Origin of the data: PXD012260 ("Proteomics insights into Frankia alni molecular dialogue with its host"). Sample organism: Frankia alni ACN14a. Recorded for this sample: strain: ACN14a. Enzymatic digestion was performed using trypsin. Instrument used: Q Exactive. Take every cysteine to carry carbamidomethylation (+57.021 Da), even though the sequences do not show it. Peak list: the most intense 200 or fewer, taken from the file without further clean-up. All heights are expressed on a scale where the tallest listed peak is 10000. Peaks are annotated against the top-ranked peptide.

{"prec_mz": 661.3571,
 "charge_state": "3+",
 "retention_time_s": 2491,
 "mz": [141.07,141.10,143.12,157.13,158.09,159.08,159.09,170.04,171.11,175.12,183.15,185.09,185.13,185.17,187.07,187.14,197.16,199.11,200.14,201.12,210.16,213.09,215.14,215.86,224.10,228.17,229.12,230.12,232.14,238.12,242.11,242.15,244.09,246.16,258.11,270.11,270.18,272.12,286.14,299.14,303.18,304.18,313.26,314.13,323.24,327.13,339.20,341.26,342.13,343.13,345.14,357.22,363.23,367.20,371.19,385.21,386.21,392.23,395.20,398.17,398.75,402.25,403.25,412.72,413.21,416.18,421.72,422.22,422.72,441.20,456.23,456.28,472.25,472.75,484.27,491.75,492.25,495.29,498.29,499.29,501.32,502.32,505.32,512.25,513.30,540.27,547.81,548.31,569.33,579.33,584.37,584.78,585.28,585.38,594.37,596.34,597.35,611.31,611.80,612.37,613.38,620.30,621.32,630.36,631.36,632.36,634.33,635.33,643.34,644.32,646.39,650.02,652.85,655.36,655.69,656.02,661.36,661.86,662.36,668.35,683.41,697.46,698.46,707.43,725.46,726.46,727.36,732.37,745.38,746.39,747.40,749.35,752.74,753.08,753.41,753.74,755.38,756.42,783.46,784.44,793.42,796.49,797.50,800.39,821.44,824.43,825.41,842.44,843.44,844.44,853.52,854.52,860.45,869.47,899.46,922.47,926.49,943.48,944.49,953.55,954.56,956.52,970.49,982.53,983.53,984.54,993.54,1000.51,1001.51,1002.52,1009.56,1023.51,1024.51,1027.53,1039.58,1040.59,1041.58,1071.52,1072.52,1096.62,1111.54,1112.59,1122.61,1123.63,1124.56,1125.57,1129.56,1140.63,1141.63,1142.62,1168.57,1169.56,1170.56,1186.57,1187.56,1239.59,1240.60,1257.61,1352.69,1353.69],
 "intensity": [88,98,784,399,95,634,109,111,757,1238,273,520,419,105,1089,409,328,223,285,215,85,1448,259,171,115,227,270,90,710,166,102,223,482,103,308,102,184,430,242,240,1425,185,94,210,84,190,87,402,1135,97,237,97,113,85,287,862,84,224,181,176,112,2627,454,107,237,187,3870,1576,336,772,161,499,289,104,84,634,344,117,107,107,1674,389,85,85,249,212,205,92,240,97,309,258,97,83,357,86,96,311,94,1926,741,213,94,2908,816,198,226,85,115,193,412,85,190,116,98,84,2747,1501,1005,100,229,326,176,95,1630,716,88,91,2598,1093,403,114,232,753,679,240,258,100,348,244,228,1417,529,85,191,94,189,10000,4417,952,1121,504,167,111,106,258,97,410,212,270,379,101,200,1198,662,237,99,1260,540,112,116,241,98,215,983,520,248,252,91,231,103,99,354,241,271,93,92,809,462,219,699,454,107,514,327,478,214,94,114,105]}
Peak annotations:
175.12	y1
232.14	y2
303.18	y3
402.25	y4
501.32	y5
630.36	y6
745.38	y7
842.44	y8
421.72	y8^2
943.48	y9
472.25	y9^2
1000.51	y10
1186.57	y12
1257.61	y13
228.17	b2
341.26	b3
456.28	b4
612.37	b6
725.46	b7
363.23	b7^2
796.49	b8
398.75	b8^2
853.52	b9
1039.58	b11
1140.63	b12
158.09	y1-NH3
824.43	y8-H2O
825.41	y8-NH3
412.72	y8-H2O^2
413.21	y8-NH3^2
491.75	y10-H2O^2
1111.54	y11-H2O
1168.57	y12-H2O
584.78	y12-H2O^2
1239.59	y13-H2O
620.30	y13-H2O^2
755.38	y16-NH3^2
210.16	b2-H2O
323.24	b3-H2O
495.29	b5-H2O
594.37	b6-H2O
1122.61	b12-H2O
668.35	b14-NH3^2
732.37	b15-H2O^2
313.26	a3
697.46	a7
655.36	prec-H2O^3
141.07	int GT-H2O
143.12	int VA-CO
157.13	int LA-CO
159.08	int GT
171.11	int VA
185.09	int PD-CO
185.13	int LA
187.07	int GE
199.11	int TP
201.12	int ID-CO
213.09	int PD
229.12	int ID
242.15	int LAG
244.09	int GEG
258.11	int AGE
270.18	int GVL
272.12	int DGV
286.14	int IDG
314.13	int TPD
342.13	int PDE
345.14	int GEGT
371.19	int LAGE
385.21	int VIDG
441.20	int PDEV
540.27	int PDEVV
611.31	int PDEVVA
230.12	int ID 13C
304.18	y3 13C
343.13	int PDE 13C
386.21	int VIDG 13C
403.25	y4 13C
422.22	y8^2 13C
422.72	y8^2 13C2
472.75	y9^2 13C
492.25	y10-H2O^2 13C
502.32	y5 13C
613.38	b6 13C
631.36	y6 13C
632.36	y6 13C2
655.69	prec-H2O^3 13C
656.02	prec-H2O^3 13C2
698.46	a7 13C
726.46	b7 13C
746.39	y7 13C
797.50	b8 13C
843.44	y8 13C
844.44	y8 13C2
854.52	b9 13C
944.49	y9 13C
1001.51	y10 13C
1002.52	y10 13C2
1040.59	b11 13C
1141.63	b12 13C
1169.56	y12-H2O 13C
1170.56	y12-H2O 13C2
1240.60	y13-H2O 13C
Match: KVIDGVLAGEGTPDEVVAGR (0.99)
Molecular formula: C85H144N24O30
Theoretical neutral mass: 1981.0480 Da
Cleavages seen: 17 of 19
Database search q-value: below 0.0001
Source protein: Aspartyl/glutamyl-tRNA(Asn/Gln) amidotransferase subunit B (gatB, Q0RDI4)
Location: 418-437
Species: Frankia alni
Order not shown by the fragments: K1-V2, G5-V6